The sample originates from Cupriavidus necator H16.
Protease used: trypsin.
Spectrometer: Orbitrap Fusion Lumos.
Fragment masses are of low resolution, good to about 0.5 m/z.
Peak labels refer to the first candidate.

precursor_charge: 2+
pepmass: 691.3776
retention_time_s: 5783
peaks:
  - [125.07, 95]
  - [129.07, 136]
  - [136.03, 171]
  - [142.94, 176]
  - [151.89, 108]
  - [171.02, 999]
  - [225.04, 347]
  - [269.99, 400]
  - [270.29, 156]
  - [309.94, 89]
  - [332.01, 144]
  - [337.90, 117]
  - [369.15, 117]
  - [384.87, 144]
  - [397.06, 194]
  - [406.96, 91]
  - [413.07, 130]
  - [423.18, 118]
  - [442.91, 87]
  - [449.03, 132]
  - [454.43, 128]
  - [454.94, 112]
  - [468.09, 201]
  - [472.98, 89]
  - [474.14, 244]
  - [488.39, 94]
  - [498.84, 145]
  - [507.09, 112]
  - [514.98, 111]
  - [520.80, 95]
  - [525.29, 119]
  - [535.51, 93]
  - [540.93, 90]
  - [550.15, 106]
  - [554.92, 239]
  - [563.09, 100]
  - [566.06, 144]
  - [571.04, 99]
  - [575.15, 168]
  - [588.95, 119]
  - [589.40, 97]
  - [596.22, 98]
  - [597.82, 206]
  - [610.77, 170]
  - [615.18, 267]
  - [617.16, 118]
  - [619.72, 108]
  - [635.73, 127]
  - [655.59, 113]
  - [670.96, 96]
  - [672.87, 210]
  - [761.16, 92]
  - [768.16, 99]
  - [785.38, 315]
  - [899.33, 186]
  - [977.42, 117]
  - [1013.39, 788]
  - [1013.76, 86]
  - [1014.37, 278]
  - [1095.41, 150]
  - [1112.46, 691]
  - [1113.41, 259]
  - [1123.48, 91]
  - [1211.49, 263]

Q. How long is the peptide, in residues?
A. A total of 13 residues.

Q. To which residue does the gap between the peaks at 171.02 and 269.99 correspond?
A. Difference 98.97, in line with valine (V) (residue mass 99.07).

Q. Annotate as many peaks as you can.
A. 309.94 (y2+), 397.06 (y3+), 468.09 (y4+), 615.18 (y5+), 785.38 (y7+), 899.33 (y8+), 1013.39 (y9+), 1112.46 (y10+), 1211.49 (y11+), 171.02 (b2+), 269.99 (b3+), 369.15 (b4+), 129.07 (y1-H2O+), 1095.41 (y10-NH3+), 142.94 (a2+), 136.03 (immonium Y), 1113.41 (y10+ iso1)

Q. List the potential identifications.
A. VAVVNNGLFASYK
Conf.: near certain, 99%
Other contenders: nothing close

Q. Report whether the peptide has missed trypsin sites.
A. Zero.

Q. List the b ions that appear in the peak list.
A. b2, b3 and b4.

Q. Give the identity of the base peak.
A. Peak m/z 171.02 -> b2+: the first 2 residues (VA), charge 1+.